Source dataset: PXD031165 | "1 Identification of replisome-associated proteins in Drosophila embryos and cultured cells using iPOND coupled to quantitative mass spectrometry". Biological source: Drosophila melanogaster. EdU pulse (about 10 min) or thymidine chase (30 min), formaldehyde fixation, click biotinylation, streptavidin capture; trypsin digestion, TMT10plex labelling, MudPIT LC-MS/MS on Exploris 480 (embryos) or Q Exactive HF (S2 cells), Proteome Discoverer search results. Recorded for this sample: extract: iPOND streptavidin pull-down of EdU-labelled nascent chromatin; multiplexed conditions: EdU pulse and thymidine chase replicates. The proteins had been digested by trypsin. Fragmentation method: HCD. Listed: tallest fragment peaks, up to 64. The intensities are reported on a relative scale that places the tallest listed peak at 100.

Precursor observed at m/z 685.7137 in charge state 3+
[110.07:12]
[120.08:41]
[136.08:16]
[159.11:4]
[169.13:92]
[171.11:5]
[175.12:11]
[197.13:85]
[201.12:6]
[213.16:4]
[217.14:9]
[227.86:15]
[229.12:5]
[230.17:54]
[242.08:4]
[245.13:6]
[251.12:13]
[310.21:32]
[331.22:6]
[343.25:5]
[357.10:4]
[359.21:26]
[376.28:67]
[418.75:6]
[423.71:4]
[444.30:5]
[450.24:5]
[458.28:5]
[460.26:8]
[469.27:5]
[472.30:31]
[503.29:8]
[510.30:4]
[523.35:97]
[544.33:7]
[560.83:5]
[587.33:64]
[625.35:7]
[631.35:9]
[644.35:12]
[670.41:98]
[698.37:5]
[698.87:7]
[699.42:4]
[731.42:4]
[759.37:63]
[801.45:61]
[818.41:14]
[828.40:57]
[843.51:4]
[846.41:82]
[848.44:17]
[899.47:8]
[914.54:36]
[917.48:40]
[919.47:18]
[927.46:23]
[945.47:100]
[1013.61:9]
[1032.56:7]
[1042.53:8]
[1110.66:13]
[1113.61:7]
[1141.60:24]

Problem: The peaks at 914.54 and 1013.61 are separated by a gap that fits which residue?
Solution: gap=99.07; residue=valine (V); residue mass=99.07

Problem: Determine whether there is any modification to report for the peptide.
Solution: Yes, the peptide is modified: a TMT 6/10/11-plex tag on the N-terminus, deamidation on N3 and a TMT 6/10/11-plex tag on K14.

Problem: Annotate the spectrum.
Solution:
376.28 y1 +K(tmt)
523.35 y2 +F
670.41 y3 +F
801.45 y4 +M
914.54 y5 +L
1013.61 y6 +V
1110.66 y7 +P
359.21 b1 +(tmt)-E
472.30 b2 +I
587.33 b3 +N(deam)
644.35 b4 +G
759.37 b5 +D
846.41 b6 +S
945.47 b7 +V
1042.53 b8 +P
1141.60 b9 +V
828.40 b6-H2O
927.46 b7-H2O
331.22 a1
444.30 a2
818.41 a6
917.48 a7
1113.61 a9
169.13 int VP-CO
197.13 int VP
201.12 int IN(deam)-CO
213.16 int VL
217.14 int LM-CO
229.12 int IN(deam)
245.13 int LM
310.21 int PVL
120.08 imm. F
230.17 whole tag

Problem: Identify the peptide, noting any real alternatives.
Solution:
#1 (tmt)-EIN(deam)GDSVPVLMFFK(tmt) | firm

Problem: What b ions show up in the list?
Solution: b1, b2, b3, b4, b5, b6, b7, b8 and b9.